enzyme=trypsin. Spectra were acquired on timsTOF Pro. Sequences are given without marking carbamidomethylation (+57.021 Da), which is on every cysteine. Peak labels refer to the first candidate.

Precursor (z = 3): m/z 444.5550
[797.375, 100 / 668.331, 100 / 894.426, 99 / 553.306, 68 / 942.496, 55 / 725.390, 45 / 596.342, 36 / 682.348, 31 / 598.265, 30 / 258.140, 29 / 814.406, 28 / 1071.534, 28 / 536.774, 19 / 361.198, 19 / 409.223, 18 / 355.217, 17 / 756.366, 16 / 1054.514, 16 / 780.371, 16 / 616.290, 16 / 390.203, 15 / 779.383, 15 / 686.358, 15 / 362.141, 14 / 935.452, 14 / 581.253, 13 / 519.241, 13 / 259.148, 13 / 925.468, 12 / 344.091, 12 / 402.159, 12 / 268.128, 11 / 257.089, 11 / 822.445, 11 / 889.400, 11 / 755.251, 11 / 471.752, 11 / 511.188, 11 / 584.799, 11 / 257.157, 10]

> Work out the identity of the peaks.
257.157 = y(2)-H2O, 390.203 = y(10)+++, 471.752 = y(8)++, 519.241 = y(4), 584.799 = y(10)++, 616.290 = y(5), 925.468 = y(8)-NH3, 942.496 = y(8), 1054.514 = y(9)-NH3, 1071.534 = y(9)

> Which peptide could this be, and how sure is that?
YPEGLRPEDQK
P(correct): 99%